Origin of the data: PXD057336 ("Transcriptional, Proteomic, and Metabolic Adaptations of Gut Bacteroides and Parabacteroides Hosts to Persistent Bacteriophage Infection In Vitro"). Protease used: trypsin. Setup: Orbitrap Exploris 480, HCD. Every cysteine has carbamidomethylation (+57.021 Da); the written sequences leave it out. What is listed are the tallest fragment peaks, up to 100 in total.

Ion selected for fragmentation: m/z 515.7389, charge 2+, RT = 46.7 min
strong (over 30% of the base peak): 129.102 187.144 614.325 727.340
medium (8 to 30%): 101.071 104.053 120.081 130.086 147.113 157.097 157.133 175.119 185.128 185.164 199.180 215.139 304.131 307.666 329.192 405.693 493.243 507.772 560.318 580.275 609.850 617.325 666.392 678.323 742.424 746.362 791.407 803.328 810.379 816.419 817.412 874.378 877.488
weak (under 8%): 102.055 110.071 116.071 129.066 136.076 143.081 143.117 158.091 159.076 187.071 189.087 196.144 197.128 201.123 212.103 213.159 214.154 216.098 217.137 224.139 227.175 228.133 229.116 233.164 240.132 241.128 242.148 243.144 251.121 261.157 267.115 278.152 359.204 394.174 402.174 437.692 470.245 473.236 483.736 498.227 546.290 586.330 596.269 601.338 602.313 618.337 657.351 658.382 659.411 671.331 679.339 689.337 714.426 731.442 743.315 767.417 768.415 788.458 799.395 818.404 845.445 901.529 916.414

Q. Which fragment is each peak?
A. 147.113 (y1), 278.152 (y2), 493.243 (y5), 580.275 (y6), 727.340 (y7), 874.378 (y8), 437.692 (y8²⁺), 157.097 (b2), 304.131 (b3), 130.086 (y1-NH3), 810.379 (y8-CH4SO), 405.693 (y8-CH4SO²⁺), 240.132 (b3-CH4SO), 129.102 (a2), 483.736 (prec-CH4SO²⁺), 216.098 (internal-SGA), 104.053 (imm(M)), 120.081 (imm(F))

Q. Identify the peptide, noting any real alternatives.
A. GVM[Oxidation]FSSGAMK
Posterior probability: 0.99
Probable co-eluting peptide: TILVNKYKINPSR [z=3] - 175.119 (y1), 215.139 (b2), 359.204 (y3), 586.330 (y5), 714.426 (y6), 877.488 (y7)